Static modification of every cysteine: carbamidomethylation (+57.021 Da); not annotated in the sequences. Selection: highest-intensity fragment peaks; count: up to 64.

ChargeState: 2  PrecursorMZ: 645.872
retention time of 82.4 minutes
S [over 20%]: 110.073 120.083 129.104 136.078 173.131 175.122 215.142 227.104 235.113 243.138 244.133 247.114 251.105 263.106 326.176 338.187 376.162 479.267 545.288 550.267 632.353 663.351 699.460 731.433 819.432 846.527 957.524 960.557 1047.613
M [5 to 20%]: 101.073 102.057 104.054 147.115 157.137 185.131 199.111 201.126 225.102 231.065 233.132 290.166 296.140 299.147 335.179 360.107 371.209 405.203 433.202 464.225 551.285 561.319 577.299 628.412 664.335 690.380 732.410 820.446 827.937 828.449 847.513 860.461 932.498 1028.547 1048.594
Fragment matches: 175.122: y1, 628.412: y5, 699.460: y6, 846.527: y7, 960.557: y8, 1047.613: y9, 244.133: b3, 101.073: Imm-Q, 120.083: Imm-F
Proposed sequence: SGVSNFAQLIVR
Confidence in the match: secure
Other possibilities: -
Explained intensity: 18%; Cleavages seen: 6 of 11; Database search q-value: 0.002; Organism: Homo sapiens; Measured neutral mass: 1289.729 Da; Order not shown by the fragments: S1-V3, Q8-V11

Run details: Material from Homo sapiens was analysed. Sample details: strain: HK-2; material: cells; treatment: sodium oxalate. Protein digestion was performed with trypsin. Peptides were fragmented with HCD and the spectra were recorded on Q Exactive.